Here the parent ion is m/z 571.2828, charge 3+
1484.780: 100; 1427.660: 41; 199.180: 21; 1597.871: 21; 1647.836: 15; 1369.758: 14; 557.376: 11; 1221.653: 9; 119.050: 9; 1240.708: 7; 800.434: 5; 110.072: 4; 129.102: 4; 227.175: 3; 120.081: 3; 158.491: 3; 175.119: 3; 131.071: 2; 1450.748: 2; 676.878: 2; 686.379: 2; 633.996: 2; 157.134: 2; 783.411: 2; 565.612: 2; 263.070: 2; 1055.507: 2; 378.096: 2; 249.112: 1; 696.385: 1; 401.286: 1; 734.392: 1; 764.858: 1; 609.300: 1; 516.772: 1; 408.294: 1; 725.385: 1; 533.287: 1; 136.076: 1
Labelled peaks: y1 (175.119), y5 (609.300), y11 (1221.653), y13 2+ (725.385), b2 (263.070), b3 (378.096), y9-NH3 2+ (516.772), precursor-NH3 3+ (565.612), Imm-F (120.081)
Suggested sequence: M(+15.99)DDLTAQALKDFTAR (90%)
Calculated monoisotopic mass: 1710.8247 Da
Precursor error: +1.1 ppm
Matched intensity: 7%
Backbone bonds with an ion: 5 of 14
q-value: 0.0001
Protein: Protein Syd (syd, Q8X6T2)
Residues the ladder does not order: M1-D2, T5-K10, D11-A14

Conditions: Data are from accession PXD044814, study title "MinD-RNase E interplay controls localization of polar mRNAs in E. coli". Sample from Escherichia coli. Conditions of this sample: strain: chi1488 (minicell-producing); material: minicells (cell poles); extract: anti-GFP pull-down of MS2-GFP-bound RNA, on-bead tryptic digest. Peptides were produced with trypsin as the protease. MS used: Q Exactive Plus. Multiply charged fragments may be listed at their singly charged m/z, since the data were charge-deconvoluted.